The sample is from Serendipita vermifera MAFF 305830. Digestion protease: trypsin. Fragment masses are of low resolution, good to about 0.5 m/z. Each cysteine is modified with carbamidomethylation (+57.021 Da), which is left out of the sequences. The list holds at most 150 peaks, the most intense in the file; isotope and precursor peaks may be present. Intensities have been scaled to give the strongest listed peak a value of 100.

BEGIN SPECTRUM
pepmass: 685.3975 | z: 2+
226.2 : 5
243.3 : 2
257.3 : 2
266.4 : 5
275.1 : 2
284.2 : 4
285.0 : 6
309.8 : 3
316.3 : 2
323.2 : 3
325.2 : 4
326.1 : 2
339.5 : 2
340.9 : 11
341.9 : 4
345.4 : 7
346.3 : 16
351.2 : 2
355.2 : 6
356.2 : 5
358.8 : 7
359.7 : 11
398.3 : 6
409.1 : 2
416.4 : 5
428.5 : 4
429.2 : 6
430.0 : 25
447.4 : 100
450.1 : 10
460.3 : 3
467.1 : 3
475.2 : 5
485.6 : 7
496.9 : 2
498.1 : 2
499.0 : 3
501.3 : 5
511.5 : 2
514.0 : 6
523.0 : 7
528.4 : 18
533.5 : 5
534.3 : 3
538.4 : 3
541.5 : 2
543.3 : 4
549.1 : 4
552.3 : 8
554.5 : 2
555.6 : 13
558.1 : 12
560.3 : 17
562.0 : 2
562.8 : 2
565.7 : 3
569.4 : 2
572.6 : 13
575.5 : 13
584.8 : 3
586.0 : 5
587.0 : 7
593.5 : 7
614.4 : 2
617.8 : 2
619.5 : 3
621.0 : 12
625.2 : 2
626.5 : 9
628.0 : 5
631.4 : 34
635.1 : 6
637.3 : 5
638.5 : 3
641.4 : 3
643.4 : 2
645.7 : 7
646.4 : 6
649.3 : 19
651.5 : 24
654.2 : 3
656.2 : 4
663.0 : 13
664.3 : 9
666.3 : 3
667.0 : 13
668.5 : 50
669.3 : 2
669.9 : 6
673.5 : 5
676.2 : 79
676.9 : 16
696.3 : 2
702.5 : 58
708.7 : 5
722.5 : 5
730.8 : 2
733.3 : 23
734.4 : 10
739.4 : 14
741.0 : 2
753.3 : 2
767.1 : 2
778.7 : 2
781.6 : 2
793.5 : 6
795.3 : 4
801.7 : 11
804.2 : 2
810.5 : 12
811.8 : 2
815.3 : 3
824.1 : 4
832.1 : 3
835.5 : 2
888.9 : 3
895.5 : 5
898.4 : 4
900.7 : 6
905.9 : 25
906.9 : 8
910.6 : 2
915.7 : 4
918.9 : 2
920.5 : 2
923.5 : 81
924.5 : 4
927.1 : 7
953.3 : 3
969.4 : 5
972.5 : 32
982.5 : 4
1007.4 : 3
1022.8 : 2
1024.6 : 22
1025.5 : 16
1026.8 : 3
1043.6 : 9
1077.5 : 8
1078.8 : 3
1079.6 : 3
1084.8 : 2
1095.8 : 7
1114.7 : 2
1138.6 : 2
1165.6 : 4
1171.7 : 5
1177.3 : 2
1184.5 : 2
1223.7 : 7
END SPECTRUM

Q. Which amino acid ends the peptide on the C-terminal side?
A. Lysine, K.

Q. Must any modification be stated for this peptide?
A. No modifications to list.

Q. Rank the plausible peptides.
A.
1. AIAAAGNVAAITAQK 99%

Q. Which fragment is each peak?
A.
346.3 y3+
398.3 b5+
447.4 y4+
543.3 y5-NH3+
552.3 b7-NH3+
558.1 y12++
560.3 y5+
631.4 y6+
668.5 b8+
669.3 b8+ iso1
676.2 prec-H2O++
702.5 y7+
722.5 b9-NH3+
739.4 b9+
810.5 b10+
923.5 b11+
924.5 b11+ iso1
972.5 y10+
1024.6 b12+
1025.5 b12+ iso1
1043.6 y11+
1114.7 y12+
1223.7 b14+

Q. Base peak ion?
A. mz=447.4; ion=y4+; description=the last 4 residues (TAQK), charge 1+